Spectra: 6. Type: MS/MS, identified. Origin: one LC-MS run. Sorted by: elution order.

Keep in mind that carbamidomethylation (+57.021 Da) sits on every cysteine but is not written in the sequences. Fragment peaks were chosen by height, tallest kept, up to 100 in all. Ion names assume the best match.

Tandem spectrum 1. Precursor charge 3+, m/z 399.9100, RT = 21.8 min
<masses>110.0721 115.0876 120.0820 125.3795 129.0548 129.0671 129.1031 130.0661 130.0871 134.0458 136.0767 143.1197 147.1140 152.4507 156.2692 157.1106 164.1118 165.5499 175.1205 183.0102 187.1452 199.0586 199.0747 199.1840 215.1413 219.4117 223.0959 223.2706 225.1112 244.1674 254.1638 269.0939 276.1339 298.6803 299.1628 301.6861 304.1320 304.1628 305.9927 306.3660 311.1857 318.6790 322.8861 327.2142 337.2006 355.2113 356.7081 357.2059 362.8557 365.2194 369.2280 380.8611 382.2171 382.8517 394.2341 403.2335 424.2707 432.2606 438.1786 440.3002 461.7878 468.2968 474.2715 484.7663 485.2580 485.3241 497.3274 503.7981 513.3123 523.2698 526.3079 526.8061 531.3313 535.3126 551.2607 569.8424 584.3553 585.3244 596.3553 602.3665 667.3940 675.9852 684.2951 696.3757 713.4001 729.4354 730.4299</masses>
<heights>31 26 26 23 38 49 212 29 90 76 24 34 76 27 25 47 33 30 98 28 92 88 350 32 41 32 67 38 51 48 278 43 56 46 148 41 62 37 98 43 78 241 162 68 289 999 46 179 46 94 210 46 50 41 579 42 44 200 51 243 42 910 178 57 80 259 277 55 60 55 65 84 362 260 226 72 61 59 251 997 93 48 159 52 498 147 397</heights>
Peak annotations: y1 at 147.11, y3 at 432.26, y4 at 531.33, y5 at 602.37, y5 2+ at 301.69, y6 at 730.43, b2 at 254.16, b3 at 355.21, b4 at 468.30, b5 at 596.36, b5 2+ at 298.68, b6 at 667.39, b8 2+ at 461.79, b9 2+ at 526.31, y1-H2O at 129.10, y1-NH3 at 130.09, y5-H2O at 584.36, y6-NH3 at 713.40, y6-H2O 2+ at 356.71, y6-NH3 2+ at 357.21, b3-H2O at 337.20, a3 at 327.21, a4 at 440.30, precursor-NH3 3+ at 394.23, TL-CO internal at 187.15, TL internal at 215.14, b9 2+ isotope at 526.81
Proposed peptides: {"RPTLQAVREK": "99%"}
Order taken from the database: R1-P2

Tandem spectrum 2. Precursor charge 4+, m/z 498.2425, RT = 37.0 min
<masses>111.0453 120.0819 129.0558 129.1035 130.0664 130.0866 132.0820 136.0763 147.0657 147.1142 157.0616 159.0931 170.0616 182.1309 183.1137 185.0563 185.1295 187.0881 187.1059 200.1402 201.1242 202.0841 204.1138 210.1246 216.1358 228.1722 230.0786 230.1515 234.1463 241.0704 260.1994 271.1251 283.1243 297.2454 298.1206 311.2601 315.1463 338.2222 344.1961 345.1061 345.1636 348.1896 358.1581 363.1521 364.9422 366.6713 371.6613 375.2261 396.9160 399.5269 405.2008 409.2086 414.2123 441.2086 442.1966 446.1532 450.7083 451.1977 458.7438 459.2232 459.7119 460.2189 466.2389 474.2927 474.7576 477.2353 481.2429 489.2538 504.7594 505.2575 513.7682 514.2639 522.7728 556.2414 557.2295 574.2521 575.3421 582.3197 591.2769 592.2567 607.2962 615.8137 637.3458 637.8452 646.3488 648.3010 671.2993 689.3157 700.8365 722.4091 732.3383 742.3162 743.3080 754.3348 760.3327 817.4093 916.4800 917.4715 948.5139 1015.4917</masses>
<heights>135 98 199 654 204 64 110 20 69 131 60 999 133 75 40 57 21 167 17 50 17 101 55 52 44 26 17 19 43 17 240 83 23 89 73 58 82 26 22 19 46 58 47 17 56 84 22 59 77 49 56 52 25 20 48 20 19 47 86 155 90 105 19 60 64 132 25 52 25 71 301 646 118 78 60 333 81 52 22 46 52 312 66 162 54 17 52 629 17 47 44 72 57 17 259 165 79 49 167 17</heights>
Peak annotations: y1 at 147.11, y2 at 234.15, y3 at 348.19, y4 at 477.24, y5 at 592.26, y6 at 689.32, y6 2+ at 345.16, y7 at 817.41, y7 2+ at 409.21, y8 at 916.48, y8 2+ at 458.74, y9 2+ at 522.77, y10 2+ at 615.81, b2 at 230.15, b3 at 344.20, b4 at 459.22, b5 at 574.25, b6 at 760.33, y1-H2O at 129.10, y1-NH3 at 130.09, y2-H2O at 216.14, y6-H2O at 671.30, y9-H2O 2+ at 513.77, y9-NH3 2+ at 514.26, y10-NH3 2+ at 607.30, b4-H2O at 441.21, b4-NH3 at 442.20, b5-H2O at 556.24, b5-NH3 at 557.23, b6-H2O at 742.32, b6-NH3 at 743.31, b6-H2O 2+ at 371.66, a6 at 732.34, NS internal at 202.08, VK internal at 228.17, ND internal at 230.08, WQ internal at 315.15, NDD internal at 345.11, TNDD internal at 446.15, immonium W at 159.09
Proposed peptides: {"KTNDDWWQVKPDENSK": "99%"}
Order taken from the database: K1-T2

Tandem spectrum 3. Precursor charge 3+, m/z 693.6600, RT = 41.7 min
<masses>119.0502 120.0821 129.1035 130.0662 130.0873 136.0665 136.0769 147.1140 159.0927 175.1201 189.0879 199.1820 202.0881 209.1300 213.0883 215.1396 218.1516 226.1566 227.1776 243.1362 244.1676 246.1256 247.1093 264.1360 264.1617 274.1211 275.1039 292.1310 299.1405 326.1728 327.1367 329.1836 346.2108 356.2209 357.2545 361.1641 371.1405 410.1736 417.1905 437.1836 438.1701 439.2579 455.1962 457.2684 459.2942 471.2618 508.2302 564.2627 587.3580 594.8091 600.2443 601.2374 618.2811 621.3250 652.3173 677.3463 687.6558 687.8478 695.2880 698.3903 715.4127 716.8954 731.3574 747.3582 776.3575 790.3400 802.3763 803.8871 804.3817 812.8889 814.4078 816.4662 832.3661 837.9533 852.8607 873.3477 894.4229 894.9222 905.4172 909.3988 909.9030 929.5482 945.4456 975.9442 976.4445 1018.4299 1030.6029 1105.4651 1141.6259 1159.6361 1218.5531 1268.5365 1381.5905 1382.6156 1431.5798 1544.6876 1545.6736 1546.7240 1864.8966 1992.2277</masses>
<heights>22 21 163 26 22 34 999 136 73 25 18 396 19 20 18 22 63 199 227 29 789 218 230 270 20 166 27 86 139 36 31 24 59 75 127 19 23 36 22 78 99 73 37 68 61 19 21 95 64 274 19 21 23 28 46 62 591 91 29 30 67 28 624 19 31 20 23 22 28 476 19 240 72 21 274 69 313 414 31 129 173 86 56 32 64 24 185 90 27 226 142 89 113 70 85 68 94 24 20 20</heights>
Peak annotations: y1 at 147.11, y2 at 244.17, y3 at 357.25, y10 2+ at 594.81, y11 2+ at 652.32, y12 2+ at 687.85, y13 2+ at 731.36, y14 2+ at 812.89, y15 2+ at 894.42, b2 at 292.13, b3 at 455.20, y1-H2O at 129.10, y1-NH3 at 130.09, y2-H2O at 226.16, y14-H2O 2+ at 803.89, y14-NH3 2+ at 804.38, b2-H2O at 274.12, b2-NH3 at 275.10, b3-H2O at 437.18, b3-NH3 at 438.17, b4-H2O at 600.24, b4-NH3 at 601.24, b7-H2O at 873.35, b12-H2O 2+ at 695.29, b14-H2O 2+ at 852.86, b15-H2O 2+ at 909.40, a2 at 264.14, precursor-H2O 3+ at 687.66, EL-CO internal at 215.14, EL internal at 243.14, YY-CO internal at 299.14, YY internal at 327.14, immonium Y at 136.08, immonium W at 159.09, y15 2+ isotope at 894.92, b15-H2O 2+ isotope at 909.90
Proposed peptides: {"QYYYSADGSRSEWELPK": "99%"}
Order taken from the database: Q1-Y2, G8-E14

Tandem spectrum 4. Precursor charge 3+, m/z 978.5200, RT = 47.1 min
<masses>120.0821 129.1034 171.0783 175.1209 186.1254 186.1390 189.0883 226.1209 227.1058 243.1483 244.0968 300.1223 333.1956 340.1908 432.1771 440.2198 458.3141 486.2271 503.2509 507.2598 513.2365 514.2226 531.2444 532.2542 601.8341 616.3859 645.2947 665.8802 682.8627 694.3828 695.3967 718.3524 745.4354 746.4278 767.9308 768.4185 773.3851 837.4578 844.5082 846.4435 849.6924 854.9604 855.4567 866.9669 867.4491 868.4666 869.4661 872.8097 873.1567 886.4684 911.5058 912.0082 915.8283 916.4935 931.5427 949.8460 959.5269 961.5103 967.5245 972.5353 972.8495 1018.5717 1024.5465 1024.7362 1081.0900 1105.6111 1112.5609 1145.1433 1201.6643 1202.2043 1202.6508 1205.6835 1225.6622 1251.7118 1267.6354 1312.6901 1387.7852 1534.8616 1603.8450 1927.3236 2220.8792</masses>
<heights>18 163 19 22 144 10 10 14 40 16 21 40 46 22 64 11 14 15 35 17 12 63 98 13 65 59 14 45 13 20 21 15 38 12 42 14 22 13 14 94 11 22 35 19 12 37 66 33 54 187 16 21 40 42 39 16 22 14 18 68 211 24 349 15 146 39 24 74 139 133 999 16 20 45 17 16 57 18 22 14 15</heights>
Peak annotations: y1 at 175.12, y4 at 458.31, y6 at 616.39, y7 at 745.44, y8 at 844.51, y9 at 931.54, y10 at 1018.57, y11 at 1105.61, y12 at 1202.65, y12 2+ at 601.83, y13 2+ at 665.88, y14 at 1387.79, y14 2+ at 694.38, y15 at 1534.86, y15 2+ at 767.93, y17 2+ at 854.96, y18 2+ at 911.51, y20 2+ at 1024.55, y21 2+ at 1081.09, y22 2+ at 1145.14, y24 2+ at 1251.71, y25 3+ at 872.81, y26 3+ at 915.83, b2 at 189.09, b4 at 432.18, b5 at 531.24, b6 at 645.29, b7 at 773.39, b8 at 886.47, b10 at 1112.56, b11 at 1225.66, b12 at 1312.69, y16-H2O at 1603.85, y17-NH3 2+ at 846.44, y19-NH3 2+ at 967.52, b2-H2O at 171.08, b3-H2O at 300.12, b5-H2O at 513.24, b5-NH3 at 514.22, b8-H2O at 868.47, a5 at 503.25, precursor-H2O 3+ at 972.54, precursor-NH3 3+ at 972.85, GK internal at 186.13, PE internal at 227.11, NK internal at 243.15, EN internal at 244.10, FGK internal at 333.20, LPE internal at 340.19, immonium F at 120.08, y17 2+ isotope at 855.46, y18 2+ isotope at 912.01
Proposed peptides: {"STENVNKLPELSSFGKPSSSVQ[Deamidated]GTGLIR": "99%"}
Order taken from the database: S1-T2, P9-E10, G23-T24, G25-I27

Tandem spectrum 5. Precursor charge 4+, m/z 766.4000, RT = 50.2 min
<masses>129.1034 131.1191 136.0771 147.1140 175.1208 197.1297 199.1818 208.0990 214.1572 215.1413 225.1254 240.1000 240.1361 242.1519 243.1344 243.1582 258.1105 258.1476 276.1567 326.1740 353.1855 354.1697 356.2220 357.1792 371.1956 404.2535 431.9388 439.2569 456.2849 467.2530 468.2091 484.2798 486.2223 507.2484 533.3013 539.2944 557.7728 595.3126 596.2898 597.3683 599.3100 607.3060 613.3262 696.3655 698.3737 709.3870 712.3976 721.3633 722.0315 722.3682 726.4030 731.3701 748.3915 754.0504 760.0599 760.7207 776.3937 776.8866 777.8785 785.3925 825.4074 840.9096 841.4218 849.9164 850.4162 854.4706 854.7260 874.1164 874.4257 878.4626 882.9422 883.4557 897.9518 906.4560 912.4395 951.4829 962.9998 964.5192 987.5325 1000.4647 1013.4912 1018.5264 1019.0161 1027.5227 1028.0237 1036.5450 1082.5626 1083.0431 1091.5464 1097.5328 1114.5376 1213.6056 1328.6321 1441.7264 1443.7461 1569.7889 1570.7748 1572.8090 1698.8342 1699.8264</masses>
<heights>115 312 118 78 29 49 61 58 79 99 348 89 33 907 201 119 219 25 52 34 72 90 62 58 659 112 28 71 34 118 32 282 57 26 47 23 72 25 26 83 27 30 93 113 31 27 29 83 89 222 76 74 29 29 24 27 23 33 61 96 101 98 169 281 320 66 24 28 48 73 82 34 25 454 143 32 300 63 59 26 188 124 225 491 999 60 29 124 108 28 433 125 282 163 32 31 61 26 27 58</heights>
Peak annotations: y1 at 147.11, y2 at 276.16, y3 at 404.25, y4 at 533.30, y5 at 696.37, y6 at 825.41, y7 at 912.44, y8 at 1013.49, y8 2+ at 507.25, y9 at 1114.54, y9 2+ at 557.77, y10 at 1213.61, y10 2+ at 607.31, y11 at 1328.63, y12 at 1441.73, y12 2+ at 721.36, y13 at 1569.79, y13 2+ at 785.39, y14 at 1698.83, y14 2+ at 849.92, y15 2+ at 906.46, y16 2+ at 963.00, y17 2+ at 1027.52, y18 2+ at 1091.55, y1-H2O at 129.10, y2-H2O at 258.15, y13-H2O 2+ at 776.39, y13-NH3 2+ at 776.89, y14-H2O 2+ at 840.91, y15-NH3 2+ at 897.95, y17-H2O 2+ at 1018.53, y17-NH3 2+ at 1019.02, y18-NH3 2+ at 1083.04, b5-NH3 at 595.31, QIE-H2O internal at 353.19, EII internal at 356.22, QLD internal at 357.18, QIE internal at 371.20, IQEI internal at 484.28, EQLD internal at 486.22, immonium Y at 136.08, y14 2+ isotope at 850.42, y17 2+ isotope at 1028.02
Proposed peptides: {"[Acetyl]-AQIEKRIQEIIEQLDVTTSEYEKEK": "85%", "anything else": "15%"}
Order taken from the database: A1-I7

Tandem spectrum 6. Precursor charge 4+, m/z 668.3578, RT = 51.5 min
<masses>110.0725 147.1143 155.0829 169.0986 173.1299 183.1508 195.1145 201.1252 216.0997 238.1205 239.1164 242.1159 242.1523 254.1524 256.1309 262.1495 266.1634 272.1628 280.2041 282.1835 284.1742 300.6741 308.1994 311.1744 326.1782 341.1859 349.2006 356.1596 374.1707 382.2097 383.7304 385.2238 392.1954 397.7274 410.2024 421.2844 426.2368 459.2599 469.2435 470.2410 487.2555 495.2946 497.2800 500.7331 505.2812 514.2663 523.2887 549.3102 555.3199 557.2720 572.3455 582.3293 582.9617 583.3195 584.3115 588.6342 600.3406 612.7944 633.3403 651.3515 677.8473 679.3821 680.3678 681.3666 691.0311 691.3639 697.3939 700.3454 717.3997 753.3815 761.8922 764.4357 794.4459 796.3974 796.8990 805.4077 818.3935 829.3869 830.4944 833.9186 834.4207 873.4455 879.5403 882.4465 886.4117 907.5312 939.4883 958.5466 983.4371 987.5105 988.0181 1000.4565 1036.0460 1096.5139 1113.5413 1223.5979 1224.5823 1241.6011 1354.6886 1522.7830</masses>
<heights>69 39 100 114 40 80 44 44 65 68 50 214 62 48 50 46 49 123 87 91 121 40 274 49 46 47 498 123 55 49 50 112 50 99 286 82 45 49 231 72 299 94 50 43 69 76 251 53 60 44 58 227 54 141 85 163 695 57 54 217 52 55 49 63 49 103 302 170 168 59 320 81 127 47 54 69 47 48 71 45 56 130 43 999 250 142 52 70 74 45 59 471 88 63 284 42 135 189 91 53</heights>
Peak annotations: y1 at 147.11, y2 at 284.17, y3 at 385.22, y4 at 514.27, y5 at 700.35, y6 at 829.39, y7 at 886.41, y8 at 1000.46, y8 2+ at 500.73, y9 at 1113.54, y9 2+ at 557.27, y10 at 1241.60, y11 at 1354.69, y11 2+ at 677.85, y13 at 1522.78, y13 2+ at 761.89, y14 2+ at 805.41, y15 2+ at 833.92, y16 2+ at 882.45, y16 3+ at 588.63, y18 2+ at 987.51, y19 2+ at 1036.05, y19 3+ at 691.03, b2 at 201.13, b5 at 487.26, b6 at 600.34, b7 at 697.39, b8 at 794.45, b9 at 907.53, y2-H2O at 266.16, y8-NH3 at 983.44, y9-NH3 at 1096.51, y10-H2O at 1223.60, y10-NH3 at 1224.58, y10-NH3 2+ at 612.79, y13-NH3 2+ at 753.38, y14-H2O 2+ at 796.40, y14-NH3 2+ at 796.90, y16-H2O 2+ at 873.45, b3-H2O at 311.17, b5-H2O at 469.24, b6-H2O at 582.33, b6-NH3 at 583.32, b7-H2O at 679.38, b7-NH3 at 680.37, a2 at 173.13, a5 at 459.26, a6 at 572.35, a9 at 879.54, PG internal at 155.08, PA internal at 169.10, PP internal at 195.11, SQ internal at 216.10, SPA-H2O internal at 238.12, TH internal at 239.12, PGS internal at 242.12, IQ internal at 242.15, SAL-H2O internal at 254.15, SPA internal at 256.13, SAL internal at 272.16, ALP internal at 282.18, LPP internal at 308.20, SQSA internal at 374.17, LPPL internal at 421.28, PGSPAI internal at 523.29, PPLPGS internal at 549.31, immonium H at 110.07, y19 3+ isotope at 691.36, y15 2+ isotope at 834.42, y18 2+ isotope at 988.02
Proposed peptides: {"ISQSALPPLPGSPAIQINGEWETHK": "99%"}
Order taken from the database: I1-S2, Q3-A5, P13-A14

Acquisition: The sample was obtained from Homo sapiens. The proteins had been digested by trypsin. How were the ions fragmented? By HCD.